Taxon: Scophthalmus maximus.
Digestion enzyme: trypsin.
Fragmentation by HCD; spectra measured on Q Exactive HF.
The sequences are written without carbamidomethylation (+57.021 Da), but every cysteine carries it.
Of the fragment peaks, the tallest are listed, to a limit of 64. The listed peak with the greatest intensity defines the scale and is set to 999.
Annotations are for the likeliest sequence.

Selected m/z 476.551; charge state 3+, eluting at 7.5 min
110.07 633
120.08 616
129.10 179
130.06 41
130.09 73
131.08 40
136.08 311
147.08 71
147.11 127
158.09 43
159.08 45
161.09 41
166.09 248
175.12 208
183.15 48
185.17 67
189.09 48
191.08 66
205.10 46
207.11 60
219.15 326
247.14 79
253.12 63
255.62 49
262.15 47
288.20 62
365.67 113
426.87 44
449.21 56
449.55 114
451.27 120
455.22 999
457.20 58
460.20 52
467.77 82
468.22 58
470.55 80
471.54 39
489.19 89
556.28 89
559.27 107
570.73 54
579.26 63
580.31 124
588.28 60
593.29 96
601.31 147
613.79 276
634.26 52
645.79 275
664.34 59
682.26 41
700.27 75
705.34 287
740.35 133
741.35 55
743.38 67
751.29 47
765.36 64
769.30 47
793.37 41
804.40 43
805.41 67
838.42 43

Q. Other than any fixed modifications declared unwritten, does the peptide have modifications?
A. Yes, it carries oxidation on M5.

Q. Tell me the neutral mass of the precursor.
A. Mass (neutral) 1426.631 Da, computed as (m/z − 1.00728) × 3.

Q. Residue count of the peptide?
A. 10 residues in total.

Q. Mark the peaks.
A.
175.12,y1 +R
288.20,y2 +I
451.27,y3 +Y
580.31,y4 +E
743.38,y5 +Y
588.28,y8++ +REM[Oxidation]
645.79,y9++ +D
205.10,b3++ +HDR
489.19,b7++
570.73,b8++ +Y
158.09,y1-NH3
556.28,y8-CH4SO++
613.79,y9-CH4SO++
455.22,prec-CH4SO+++
470.55,prec-H2O+++
110.07,immonium H
136.08,immonium Y

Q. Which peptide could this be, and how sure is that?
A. HDREM[Oxidation]YEYIR
Posterior probability: 0.99

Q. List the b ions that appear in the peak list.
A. b3, b7 and b8.